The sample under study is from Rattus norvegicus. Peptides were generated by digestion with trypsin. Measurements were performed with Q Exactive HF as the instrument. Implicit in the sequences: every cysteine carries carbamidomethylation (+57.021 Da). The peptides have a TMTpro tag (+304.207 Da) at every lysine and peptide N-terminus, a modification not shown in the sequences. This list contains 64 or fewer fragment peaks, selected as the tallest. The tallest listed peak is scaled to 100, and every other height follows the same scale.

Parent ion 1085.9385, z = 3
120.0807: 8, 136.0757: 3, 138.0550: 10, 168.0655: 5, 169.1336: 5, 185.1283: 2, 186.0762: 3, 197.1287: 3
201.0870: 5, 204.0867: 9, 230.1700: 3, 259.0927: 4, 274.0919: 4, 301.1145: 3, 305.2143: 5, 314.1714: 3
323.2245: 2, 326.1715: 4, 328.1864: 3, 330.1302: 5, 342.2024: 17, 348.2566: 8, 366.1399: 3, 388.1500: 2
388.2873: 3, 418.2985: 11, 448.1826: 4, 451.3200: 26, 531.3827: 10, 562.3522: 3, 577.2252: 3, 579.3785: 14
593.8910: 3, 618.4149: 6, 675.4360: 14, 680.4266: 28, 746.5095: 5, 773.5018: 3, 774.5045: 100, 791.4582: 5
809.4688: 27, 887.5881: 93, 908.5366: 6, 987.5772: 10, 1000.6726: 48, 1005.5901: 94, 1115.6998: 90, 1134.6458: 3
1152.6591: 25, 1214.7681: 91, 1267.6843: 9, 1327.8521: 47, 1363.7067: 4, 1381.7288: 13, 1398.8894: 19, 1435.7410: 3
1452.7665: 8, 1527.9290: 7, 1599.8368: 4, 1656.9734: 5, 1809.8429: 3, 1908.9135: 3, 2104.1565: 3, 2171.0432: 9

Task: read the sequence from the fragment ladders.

Precursor m/z 1085.9385, charge 3+, neutral mass 3254.794 Da.

y ladder (C-terminus first), start = water + proton (19.018):
y1 451.3200: +432.3022 = K(+304.21)
y2 579.3785: +128.0585 = Q
y3 680.4266: +101.0481 = T
y4 809.4688: +129.0422 = E
y5 908.5366: +99.0678 = V
y6 1005.5901: +97.0535 = P
y7 1152.6591: +147.0690 = F
y8 1267.6843: +115.0252 = D
y9 1381.7288: +114.0445 = N
y10 1452.7665: +71.0377 = A
y11 1599.8368: +147.0703 = F
MH+ minus the last y ion: 1655.96 = an unread stretch

Beginning at a proton (1.007), read the b ions from the N-terminus:
b1 418.2985: +417.2912 = L/I with the terminal +304.21
b2 531.3827: +113.0842 = L/I
b3 618.4149: +87.0322 = S
b4 675.4360: +57.0211 = G
b5 774.5045: +99.0685 = V
b6 887.5881: +113.0836 = L/I
b7 1000.6726: +113.0845 = L/I
b8 1115.6998: +115.0272 = D
b9 1214.7681: +99.0683 = V
b10 1327.8521: +113.0840 = L/I
b11 1398.8894: +71.0373 = A
b12 1527.9290: +129.0396 = E
b13 1656.9734: +129.0444 = E
b ion 2104.1565: +447.1831 = an unread stretch

Match = ILSGVILDVIAEEFANDFPVETQK, mass (calc.) = 3254.794 Da. The steps do not tell L from I, so the letters chosen there are not shown by the ladders.

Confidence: 99%
Matched peaks:
ion	m/z
immonium F	120.0807
int(PV-CO)	169.1336
int(IA)	185.1283
int(PV)	197.1287
int(AE)	201.0870
int(EE)	259.0927
int(AND)	301.1145
tag ion	305.2143
int(IAE)	314.1714
int(PVE)	326.1715
int(LDV)	328.1864
int(AEE)	330.1302
int(ILD)	342.2024
b1	418.2985
int(FAND)	448.1826
y1	451.3200
b2	531.3827
y2-NH3	562.3522
y2	579.3785
b3	618.4149
b4	675.4360
y3	680.4266
a5	746.5095
b5	774.5045
y4-H2O	791.4582
y4	809.4688
b6	887.5881
y5	908.5366
y6-H2O	987.5772
b7	1000.6726
y6	1005.5901
b8	1115.6998
y7-H2O	1134.6458
y7	1152.6591
b9	1214.7681
y8	1267.6843
b10	1327.8521
y9-H2O	1363.7067
y9	1381.7288
b11	1398.8894
y10-NH3	1435.7410
y10	1452.7665
b12	1527.9290
y11	1599.8368
b13	1656.9734
b17	2104.1565